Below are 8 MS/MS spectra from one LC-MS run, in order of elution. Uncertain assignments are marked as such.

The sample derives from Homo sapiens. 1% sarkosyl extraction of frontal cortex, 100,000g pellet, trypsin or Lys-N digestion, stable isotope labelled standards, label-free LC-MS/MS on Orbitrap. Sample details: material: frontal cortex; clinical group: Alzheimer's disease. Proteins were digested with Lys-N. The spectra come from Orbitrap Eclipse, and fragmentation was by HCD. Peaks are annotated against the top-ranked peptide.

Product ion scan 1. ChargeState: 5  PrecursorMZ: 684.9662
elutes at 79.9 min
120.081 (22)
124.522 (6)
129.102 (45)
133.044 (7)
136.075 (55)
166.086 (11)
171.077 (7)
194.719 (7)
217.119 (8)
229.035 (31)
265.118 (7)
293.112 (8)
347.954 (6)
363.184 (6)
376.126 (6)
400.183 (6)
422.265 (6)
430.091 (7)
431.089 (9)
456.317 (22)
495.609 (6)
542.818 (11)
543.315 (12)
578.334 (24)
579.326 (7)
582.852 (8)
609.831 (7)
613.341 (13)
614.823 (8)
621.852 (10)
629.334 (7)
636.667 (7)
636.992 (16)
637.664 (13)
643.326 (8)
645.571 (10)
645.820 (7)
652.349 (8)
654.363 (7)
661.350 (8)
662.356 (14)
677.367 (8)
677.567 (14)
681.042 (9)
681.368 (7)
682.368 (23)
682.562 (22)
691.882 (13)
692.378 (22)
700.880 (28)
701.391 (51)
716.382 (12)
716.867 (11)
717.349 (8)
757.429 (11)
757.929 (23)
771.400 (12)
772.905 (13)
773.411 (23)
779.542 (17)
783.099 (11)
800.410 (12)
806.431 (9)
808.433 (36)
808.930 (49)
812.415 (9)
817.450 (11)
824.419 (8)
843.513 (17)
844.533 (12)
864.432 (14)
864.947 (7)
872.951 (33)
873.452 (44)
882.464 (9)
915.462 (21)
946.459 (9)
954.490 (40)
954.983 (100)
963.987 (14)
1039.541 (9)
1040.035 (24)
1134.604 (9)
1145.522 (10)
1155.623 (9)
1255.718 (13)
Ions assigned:
y12²⁺ 716.38
y13²⁺ +L 772.91
y14²⁺ +A 808.43
y15²⁺ +E 872.95
y16²⁺ +Y 954.49
y16³⁺ 636.67
y18²⁺ +GI 1039.54
b8 843.51
b8²⁺ 422.27
b11²⁺ +PSG 542.82
b12²⁺ +A 578.33
b13²⁺ +S 621.85
b15²⁺ +TG 700.88
b16²⁺ +I 757.43
y11-NH3²⁺ 652.35
y15-NH3²⁺ 864.43
b13-NH3²⁺ 613.34
b15-H2O²⁺ 691.88
b15-NH3²⁺ 692.38
precursor-H2O⁵⁺ 681.37
int. PSGAS 400.18
immonium F 120.08
immonium Y 136.08
b11²⁺ 13C 543.32
y13²⁺ 13C 773.41
y14²⁺ 13C 808.93
y15²⁺ 13C 873.45
Possible sequences:
1) KGLFRAAVPSGASTGIYEALE[-18.0106]LRDGDKQRYLG - 0.20
2) KGLFRAAVPSGASTGIYEALELRD[-18.0106]GDKQRYLG - 0.05
3) KGLFRAAVPSGASTGIYEALELRDGD[-18.0106]KQRYLG - 0.05
The fragments leave the site open.

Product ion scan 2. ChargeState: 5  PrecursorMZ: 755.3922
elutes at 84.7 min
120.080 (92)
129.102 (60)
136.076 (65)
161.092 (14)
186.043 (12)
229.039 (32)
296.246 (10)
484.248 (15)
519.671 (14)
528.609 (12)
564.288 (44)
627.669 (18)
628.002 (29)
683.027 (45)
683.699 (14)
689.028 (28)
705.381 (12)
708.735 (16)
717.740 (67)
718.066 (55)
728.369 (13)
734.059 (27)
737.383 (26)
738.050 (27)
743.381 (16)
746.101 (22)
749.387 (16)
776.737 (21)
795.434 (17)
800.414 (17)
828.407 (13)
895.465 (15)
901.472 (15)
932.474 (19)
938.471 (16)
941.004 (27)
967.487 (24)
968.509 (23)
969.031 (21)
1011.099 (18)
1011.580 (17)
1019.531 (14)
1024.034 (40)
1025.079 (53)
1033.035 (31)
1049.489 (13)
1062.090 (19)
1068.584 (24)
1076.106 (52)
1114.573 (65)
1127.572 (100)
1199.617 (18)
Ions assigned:
y2 +AA 161.09
y9 901.47
y11 +PE 1127.57
y11²⁺ 564.29
b17²⁺ 941.00
b17³⁺ 627.67
b19²⁺ +PS 1033.04
b19³⁺ 689.03
b20²⁺ +Y 1114.57
b20³⁺ 743.38
b22²⁺ +VA 1199.62
y18-NH3²⁺ 938.47
b17-NH3²⁺ 932.47
b19-H2O²⁺ 1024.03
immonium F 120.08
immonium Y 136.08
b17³⁺ 13C 628.00
Possible sequences:
1) KN[+0.9840]GRVEIIANDQGNRITPSYVAFTPEGERLIGDAA - 0.30
2) KNGRVEIIAN[+0.9840]DQGNRITPSYVAFTPEGERLIGDAA - 0.10
3) KNGRVEIIANDQGN[+0.9840]RITPSYVAFTPEGERLIGDAA - 0.05
The fragments leave the site open.

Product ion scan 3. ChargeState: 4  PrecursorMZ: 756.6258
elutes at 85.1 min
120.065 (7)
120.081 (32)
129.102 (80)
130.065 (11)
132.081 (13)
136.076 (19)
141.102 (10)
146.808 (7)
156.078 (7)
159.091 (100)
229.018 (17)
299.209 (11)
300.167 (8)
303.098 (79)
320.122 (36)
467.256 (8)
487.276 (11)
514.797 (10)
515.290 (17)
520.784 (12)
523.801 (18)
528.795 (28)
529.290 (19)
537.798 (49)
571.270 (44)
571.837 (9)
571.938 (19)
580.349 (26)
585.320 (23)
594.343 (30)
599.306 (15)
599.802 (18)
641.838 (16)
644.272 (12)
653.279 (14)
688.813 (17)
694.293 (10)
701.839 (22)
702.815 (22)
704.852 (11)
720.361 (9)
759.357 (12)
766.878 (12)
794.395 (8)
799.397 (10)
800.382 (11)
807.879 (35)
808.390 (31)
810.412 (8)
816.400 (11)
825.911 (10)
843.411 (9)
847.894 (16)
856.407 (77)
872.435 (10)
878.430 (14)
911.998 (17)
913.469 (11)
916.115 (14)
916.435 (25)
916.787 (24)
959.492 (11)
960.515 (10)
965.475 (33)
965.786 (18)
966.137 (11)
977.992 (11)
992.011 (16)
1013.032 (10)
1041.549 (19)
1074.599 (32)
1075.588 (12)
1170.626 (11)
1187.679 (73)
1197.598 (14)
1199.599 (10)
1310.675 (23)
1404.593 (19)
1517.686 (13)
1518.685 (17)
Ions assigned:
y1 +T 120.07
y11²⁺ 701.84
y12 +D 1517.69
y12²⁺ 759.36
y13²⁺ +P 807.88
y14²⁺ +P 856.41
y14³⁺ 571.27
y23³⁺ 916.12
b10 1197.60
b10²⁺ 599.31
b11 +I 1310.68
b14²⁺ +PPD 810.41
y9-NH3 1199.60
y9-H2O²⁺ 599.80
y14-NH3²⁺ 847.89
immonium F 120.08
immonium Y 136.08
y12 13C 1518.69
Possible sequences:
1) KFDSERSISFIPPDGEFELMRYRTT at M+2 - 0.90
Modifications: none | Monoisotopic mass: 3020.4702 Da | Intensity explained: 24% | Stretches of unproven order: K1-F2, D3-F10, G15-T24

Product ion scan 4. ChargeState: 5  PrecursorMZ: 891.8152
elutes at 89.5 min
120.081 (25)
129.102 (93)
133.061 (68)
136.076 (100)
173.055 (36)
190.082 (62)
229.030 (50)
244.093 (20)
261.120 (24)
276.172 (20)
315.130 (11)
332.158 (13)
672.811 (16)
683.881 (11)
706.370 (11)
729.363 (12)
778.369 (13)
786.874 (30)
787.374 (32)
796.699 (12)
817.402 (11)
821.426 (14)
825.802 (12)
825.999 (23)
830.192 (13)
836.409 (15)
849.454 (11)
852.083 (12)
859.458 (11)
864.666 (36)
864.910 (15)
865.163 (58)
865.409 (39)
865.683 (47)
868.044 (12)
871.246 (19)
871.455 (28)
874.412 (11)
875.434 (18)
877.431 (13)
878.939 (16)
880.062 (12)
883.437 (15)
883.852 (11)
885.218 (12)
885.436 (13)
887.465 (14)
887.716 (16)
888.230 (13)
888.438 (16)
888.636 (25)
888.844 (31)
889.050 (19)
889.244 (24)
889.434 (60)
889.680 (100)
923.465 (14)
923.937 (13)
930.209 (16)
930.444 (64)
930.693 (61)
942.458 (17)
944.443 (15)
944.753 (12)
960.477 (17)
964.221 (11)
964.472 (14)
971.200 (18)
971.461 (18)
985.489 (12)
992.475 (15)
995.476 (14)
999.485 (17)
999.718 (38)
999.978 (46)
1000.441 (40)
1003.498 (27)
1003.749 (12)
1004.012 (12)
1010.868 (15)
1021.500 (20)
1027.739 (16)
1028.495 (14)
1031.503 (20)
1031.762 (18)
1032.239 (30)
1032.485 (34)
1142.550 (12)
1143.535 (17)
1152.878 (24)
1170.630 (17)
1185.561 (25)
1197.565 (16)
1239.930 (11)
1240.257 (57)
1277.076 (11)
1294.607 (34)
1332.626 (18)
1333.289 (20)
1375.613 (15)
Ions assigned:
y1 +N 133.06
y2 +G 190.08
y3 +A 261.12
y4 +A 332.16
y9 1000.44
y15²⁺ 877.43
b2 +KF 276.17
b8 1021.50
b11²⁺ +EHG 672.81
b12²⁺ +I 729.36
b13²⁺ +D 786.87
b31³⁺ 1185.56
b32³⁺ +Y 1239.93
y2-NH3 173.06
y3-NH3 244.09
y4-NH3 315.13
b8-H2O 1003.50
immonium F 120.08
immonium Y 136.08
b13²⁺ 13C 787.37
Possible sequences:
1) KFW[+15.9949]EVISDEHGIDPTGSYHGDSDLQLERINVYYNEAAGN - 0.35

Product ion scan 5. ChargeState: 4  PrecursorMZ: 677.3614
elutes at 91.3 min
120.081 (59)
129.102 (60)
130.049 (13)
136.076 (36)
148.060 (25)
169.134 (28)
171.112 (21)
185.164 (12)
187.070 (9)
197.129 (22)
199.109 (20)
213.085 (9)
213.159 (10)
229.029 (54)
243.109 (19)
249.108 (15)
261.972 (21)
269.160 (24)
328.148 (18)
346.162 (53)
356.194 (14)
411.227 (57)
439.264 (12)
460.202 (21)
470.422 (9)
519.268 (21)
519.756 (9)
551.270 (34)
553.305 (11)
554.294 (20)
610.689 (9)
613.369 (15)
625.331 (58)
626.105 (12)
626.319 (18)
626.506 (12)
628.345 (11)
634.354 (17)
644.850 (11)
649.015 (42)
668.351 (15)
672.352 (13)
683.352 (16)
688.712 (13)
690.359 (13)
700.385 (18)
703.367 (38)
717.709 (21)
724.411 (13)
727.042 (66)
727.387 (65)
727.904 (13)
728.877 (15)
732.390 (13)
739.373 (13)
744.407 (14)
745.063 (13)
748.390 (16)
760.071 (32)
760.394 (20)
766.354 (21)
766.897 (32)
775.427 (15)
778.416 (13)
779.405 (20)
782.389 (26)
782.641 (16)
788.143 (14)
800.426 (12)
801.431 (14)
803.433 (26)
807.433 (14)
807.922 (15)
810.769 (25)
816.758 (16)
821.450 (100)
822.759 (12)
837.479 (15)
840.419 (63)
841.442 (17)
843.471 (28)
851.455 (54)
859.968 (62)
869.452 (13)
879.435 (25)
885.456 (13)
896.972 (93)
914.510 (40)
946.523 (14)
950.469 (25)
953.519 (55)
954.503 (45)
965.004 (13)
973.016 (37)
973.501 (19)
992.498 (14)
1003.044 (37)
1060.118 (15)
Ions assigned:
y1 +E 148.06
y2 +T 249.11
y3 +P 346.16
y4 +N 460.20
y7 +VIQ 800.43
b2²⁺ +KK 129.10
b5 +NEI 613.37
b6 +M 744.41
b7 +V 843.47
b8 +A 914.51
b13²⁺ 766.90
b14²⁺ +F 840.42
b15²⁺ +L 896.97
b16²⁺ +I 953.52
b17²⁺ +V 1003.04
y1-H2O 130.05
y3-H2O 328.15
y7-H2O 782.39
y17-NH3²⁺ 973.02
b6-NH3 727.39
int. IQN 356.19
immonium F 120.08
immonium Y 136.08
y7 13C 801.43
Possible sequences:
1) KKNEIMVAPDKDYFLIVIQNPTE at M+1 - 0.99
Modifications: none | Monoisotopic mass: 2704.4146 Da | Intensity explained: 34% | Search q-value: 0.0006 | Stretches of unproven order: N3-I5, P9-Y13, I18-Q19

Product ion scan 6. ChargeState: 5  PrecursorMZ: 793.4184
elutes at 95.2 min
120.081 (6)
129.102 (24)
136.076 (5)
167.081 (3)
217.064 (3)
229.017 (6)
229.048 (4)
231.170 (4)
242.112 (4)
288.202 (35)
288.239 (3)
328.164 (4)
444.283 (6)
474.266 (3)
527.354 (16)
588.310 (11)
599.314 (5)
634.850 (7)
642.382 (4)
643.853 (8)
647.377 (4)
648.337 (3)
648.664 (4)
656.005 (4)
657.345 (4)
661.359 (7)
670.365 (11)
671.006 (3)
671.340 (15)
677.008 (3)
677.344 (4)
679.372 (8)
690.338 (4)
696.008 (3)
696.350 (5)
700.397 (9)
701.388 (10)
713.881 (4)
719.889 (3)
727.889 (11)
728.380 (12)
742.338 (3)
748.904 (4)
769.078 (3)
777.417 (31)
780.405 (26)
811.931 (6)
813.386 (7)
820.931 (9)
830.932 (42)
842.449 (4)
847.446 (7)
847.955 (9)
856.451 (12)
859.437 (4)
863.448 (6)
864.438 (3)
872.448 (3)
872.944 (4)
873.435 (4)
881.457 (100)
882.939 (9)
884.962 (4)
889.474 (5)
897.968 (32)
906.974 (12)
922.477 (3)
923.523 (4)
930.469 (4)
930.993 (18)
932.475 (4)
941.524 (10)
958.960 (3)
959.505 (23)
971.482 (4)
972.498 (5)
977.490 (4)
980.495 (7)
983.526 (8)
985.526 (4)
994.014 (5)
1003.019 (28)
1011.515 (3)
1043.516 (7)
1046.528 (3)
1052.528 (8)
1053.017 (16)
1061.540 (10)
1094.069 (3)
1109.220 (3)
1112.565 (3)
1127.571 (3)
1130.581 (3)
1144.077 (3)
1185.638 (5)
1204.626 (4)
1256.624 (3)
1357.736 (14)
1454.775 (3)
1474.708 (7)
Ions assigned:
y2 +LR 288.20
y4 +AD 474.27
y5 +N 588.31
y6 +L 701.39
y9 +PGQ 983.53
y10 +F 1130.58
y11²⁺ +R 643.85
y12²⁺ +L 700.40
y13²⁺ +C[+57.0215] 780.41
y14²⁺ +T 830.93
y15²⁺ +T 881.46
y16²⁺ +V 930.99
y17²⁺ +G 959.51
y18²⁺ +S 1003.02
y11-H2O²⁺ 634.85
y15-H2O²⁺ 872.45
y15-NH3²⁺ 872.94
y16-NH3²⁺ 922.48
y18-H2O²⁺ 994.01
immonium F 120.08
immonium Y 136.08
Possible sequences:
1) KLPTPTYGDLNHLVSATM[+15.9949]SGVTTC[+57.0215]LRFPGQLNADLR at M+3 - 0.30
2) KLP[+15.9949]TPTYGDLNHLVSATMSGVTTC[+57.0215]LRFPGQLNADLR at M+3 - 0.25
3) KLPTP[+15.9949]TYGDLNHLVSATMSGVTTC[+57.0215]LRFPGQLNADLR at M+3 - 0.25
4) KLPTPTYGDLNH[+15.9949]LVSATMSGVTTC[+57.0215]LRFPGQLNADLR at M+3 - 0.10
The fragments leave the site open.

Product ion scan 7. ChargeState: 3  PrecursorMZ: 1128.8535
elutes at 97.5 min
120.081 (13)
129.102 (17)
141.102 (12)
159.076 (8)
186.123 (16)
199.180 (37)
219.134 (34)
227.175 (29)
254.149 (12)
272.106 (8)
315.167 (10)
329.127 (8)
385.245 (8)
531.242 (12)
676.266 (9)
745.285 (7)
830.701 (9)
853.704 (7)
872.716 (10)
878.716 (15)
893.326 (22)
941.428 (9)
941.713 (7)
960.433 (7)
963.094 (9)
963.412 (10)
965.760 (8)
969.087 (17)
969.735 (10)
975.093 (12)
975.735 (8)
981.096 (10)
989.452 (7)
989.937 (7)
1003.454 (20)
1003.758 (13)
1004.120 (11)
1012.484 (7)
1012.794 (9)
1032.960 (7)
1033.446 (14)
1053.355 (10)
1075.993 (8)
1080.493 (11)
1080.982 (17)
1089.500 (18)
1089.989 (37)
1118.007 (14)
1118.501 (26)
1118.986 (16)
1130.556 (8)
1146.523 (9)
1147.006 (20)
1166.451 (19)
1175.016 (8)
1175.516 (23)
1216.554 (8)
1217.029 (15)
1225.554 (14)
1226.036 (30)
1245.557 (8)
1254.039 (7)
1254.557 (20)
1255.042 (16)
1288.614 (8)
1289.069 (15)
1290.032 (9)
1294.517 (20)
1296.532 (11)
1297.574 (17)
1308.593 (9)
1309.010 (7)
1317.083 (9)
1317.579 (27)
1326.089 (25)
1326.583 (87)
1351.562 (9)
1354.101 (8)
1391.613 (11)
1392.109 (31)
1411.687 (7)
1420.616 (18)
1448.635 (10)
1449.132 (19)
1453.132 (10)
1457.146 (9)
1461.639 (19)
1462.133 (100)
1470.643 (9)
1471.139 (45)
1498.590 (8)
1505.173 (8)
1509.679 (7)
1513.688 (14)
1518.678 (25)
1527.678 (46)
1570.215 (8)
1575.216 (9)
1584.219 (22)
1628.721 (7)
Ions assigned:
y2 +IS 219.13
b1 +[+57.0215]-K 186.12
b2 +E 315.17
b4 +SE 531.24
b7 +SC[+57.0215]D 893.33
b8 +C[+57.0215] 1053.36
b9 +L 1166.45
b10 +Q 1294.52
b11²⁺ +G 676.27
b12 +F 1498.59
b17²⁺ 1032.96
b18²⁺ +L 1089.50
b19²⁺ +G 1118.01
b20²⁺ +G 1146.52
b21²⁺ +G 1175.02
b22²⁺ +T 1225.55
b23²⁺ +G 1254.04
b24²⁺ +S 1297.57
b25²⁺ +G 1326.09
b26²⁺ +M 1391.61
b28²⁺ +GT 1470.64
b18-H2O²⁺ 1080.49
b18-NH3²⁺ 1080.98
b22-H2O²⁺ 1216.55
b22-NH3²⁺ 1217.03
b23-NH3²⁺ 1245.56
b24-NH3²⁺ 1289.07
b25-H2O²⁺ 1317.08
b25-NH3²⁺ 1317.58
b28-H2O²⁺ 1461.64
b28-NH3²⁺ 1462.13
b29-NH3²⁺ 1518.68
b30-NH3²⁺ 1575.22
int. GTLL 385.25
immonium F 120.08
b19²⁺ 13C 1118.50
b26²⁺ 13C 1392.11
Possible sequences:
1) [+57.0215]-KESESC[+57.0215]DC[+57.0215]LQGFQLTHSLGGGTGSGMGTLLIS - 0.65
2) K[+57.0215]ESESC[+57.0215]DC[+57.0215]LQGFQLTHSLGGGTGSGMGTLLIS - 0.05
The fragments leave the site open.

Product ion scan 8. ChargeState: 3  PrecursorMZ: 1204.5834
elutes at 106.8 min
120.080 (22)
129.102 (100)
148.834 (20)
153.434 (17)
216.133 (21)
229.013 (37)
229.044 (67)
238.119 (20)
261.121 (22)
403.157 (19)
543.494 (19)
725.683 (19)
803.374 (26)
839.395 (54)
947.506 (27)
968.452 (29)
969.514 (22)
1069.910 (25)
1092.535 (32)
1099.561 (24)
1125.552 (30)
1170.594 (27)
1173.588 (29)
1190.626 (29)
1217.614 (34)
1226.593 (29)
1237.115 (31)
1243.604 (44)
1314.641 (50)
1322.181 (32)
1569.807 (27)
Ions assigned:
y7 839.40
y10 +YIQ 1243.60
y11 +A 1314.64
b2 +KS 216.13
b8 947.51
immonium F 120.08
Possible sequences:
1) KSPLTIC[+57.0215]FPEYTGPSAFTEAVAYIQAQYESKN at M+1 - 0.60